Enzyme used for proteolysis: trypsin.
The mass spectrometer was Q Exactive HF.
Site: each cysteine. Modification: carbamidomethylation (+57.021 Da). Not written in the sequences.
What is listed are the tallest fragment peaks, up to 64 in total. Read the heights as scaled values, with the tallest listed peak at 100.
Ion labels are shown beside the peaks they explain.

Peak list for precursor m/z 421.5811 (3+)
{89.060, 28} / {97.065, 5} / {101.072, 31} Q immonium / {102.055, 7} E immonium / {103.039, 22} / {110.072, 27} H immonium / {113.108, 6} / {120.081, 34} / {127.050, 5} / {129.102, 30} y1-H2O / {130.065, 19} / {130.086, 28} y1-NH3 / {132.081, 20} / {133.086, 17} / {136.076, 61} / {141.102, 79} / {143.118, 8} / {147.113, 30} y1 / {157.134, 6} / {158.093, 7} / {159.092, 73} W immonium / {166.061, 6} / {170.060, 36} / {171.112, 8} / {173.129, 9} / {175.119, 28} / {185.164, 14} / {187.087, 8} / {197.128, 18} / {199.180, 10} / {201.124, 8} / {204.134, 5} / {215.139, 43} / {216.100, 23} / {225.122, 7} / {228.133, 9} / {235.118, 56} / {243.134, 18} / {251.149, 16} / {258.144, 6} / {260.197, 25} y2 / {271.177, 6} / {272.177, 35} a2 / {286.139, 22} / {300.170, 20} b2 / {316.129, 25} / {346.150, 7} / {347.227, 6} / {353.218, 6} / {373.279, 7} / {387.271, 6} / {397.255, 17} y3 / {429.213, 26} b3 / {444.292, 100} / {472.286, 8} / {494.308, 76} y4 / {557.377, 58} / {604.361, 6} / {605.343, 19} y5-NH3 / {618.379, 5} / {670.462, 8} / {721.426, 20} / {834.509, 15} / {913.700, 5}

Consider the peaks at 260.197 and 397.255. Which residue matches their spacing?
Gap of 137.058 observed, consistent with residue mass 137.059 for histidine (H).

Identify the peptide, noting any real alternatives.
1. IWELVQPHLK - 0.99

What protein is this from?
tRNA-binding domain-containing protein (LOC100810696, I1L5L4), residues 215 to 224 (shared; other genes: 2).

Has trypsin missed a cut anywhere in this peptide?
None.

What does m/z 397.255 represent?
m/z 397.255 corresponds to y3, i.e. the last 3 residues (HLK), charge 1+.